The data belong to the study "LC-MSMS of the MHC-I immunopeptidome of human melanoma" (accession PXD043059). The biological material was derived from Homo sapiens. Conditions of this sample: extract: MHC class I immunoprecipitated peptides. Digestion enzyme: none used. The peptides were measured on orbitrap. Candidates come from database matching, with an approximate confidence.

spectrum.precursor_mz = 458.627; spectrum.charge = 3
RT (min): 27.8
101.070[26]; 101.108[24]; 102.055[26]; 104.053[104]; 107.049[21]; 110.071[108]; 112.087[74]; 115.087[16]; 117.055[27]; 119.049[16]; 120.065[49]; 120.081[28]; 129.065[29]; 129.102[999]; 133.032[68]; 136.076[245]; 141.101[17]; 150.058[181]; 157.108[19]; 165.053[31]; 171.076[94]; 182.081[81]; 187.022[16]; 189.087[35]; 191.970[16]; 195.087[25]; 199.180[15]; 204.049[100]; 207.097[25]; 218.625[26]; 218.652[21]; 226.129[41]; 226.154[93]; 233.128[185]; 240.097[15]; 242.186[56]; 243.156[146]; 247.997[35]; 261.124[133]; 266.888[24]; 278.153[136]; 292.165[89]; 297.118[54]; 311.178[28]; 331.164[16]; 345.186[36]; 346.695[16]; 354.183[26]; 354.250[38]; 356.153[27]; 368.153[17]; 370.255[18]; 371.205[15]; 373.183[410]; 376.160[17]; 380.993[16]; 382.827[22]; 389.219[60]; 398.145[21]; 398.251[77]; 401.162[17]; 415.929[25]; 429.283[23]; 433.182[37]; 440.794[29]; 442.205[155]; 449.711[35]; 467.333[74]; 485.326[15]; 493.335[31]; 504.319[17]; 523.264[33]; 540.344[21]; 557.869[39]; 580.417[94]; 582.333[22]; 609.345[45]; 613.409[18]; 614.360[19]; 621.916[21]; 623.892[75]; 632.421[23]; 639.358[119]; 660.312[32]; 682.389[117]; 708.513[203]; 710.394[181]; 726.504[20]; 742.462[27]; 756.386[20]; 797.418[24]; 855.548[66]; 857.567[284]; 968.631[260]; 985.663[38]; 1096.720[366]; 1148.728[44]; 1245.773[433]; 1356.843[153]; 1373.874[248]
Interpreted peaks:
mz,ion
150.058,y1 +M
278.153,y2 +K
504.319,y4 +II
632.421,y5 +K
857.567,y7 +PK
429.283,y7++
985.663,y8 +K
493.335,y8++
1148.728,y9 +Y
1245.773,y10 +P
415.929,y10+++
226.154,b2 +KP
389.219,b3 +Y
614.360,b5 +KP
742.462,b6 +K
1096.720,b9 +KII
261.124,y2-NH3
968.631,y8-NH3
371.205,b3-H2O
540.344,b9-NH3++
101.108,a1
1373.874,precursor
354.250,int. KPK
467.333,int. PKKI
580.417,int. PKKII
708.513,int. PKKIIK
104.053,immonium M
136.076,immonium Y
Likeliest peptide: KPYKPKKIIKM
Assignment confidence: very strong
Mods: none
Elemental formula: C66H116N16O13S
Calculated mass: 1372.8628 Da
Bonds covered: 9 of 10
Protein match: E3 ubiquitin-protein ligase MYCBP2 (MYCBP2, O75592)
Protein positions: 625-635